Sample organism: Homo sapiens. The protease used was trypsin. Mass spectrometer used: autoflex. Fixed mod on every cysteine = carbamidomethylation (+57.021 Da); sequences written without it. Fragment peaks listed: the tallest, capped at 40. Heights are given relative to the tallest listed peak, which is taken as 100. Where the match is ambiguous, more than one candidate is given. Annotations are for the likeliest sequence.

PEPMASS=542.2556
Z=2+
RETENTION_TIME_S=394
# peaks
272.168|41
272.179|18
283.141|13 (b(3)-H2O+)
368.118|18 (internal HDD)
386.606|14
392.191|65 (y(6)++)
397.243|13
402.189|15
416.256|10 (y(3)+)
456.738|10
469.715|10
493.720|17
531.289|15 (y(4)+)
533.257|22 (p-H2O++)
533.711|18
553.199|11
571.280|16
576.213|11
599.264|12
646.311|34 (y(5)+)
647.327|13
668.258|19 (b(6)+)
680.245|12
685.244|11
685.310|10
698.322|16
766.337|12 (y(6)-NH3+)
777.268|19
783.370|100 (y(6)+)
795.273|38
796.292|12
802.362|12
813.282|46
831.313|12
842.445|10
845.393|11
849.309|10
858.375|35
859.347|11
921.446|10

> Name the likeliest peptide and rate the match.
#1 GDKHDDLQR 0.99

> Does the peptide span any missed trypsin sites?
Missed cleavage count: 1; located after K3.